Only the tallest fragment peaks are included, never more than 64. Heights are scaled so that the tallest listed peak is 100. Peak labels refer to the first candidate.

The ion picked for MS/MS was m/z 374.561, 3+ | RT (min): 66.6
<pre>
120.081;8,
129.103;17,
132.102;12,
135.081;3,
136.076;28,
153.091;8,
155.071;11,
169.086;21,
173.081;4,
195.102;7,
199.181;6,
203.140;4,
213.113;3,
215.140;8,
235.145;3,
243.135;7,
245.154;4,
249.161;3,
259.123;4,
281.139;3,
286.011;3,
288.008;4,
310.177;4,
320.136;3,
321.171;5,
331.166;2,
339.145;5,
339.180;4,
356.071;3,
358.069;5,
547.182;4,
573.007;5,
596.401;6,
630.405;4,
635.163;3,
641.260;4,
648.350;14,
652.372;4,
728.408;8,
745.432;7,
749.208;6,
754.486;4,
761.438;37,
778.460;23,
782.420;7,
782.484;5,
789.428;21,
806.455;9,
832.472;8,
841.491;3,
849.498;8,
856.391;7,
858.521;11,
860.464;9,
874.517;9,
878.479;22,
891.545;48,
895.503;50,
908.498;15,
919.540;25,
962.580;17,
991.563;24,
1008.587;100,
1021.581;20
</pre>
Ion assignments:
y8: 1008.587
y7: 895.503
a7: 891.545
b7: 919.540
y8-17: 991.563
y7-17: 878.479
y1: 132.102
b5: 596.401
a2: 199.181
b6: 782.484
a6: 754.486
y2: 203.140
First choice: ILGRRWHAL (very high)
Formula: C52H84N18O10
Monoisotopic mass: 1120.6618 Da
Bonds covered: 6 of 8
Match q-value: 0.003
Observed mass: 1120.661 Da
Stretches of unproven order: G3-R5

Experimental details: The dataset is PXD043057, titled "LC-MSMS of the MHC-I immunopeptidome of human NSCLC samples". The biological source of the sample is Homo sapiens. No protease digestion was performed before the peptides were measured. What were the spectra measured on? orbitrap.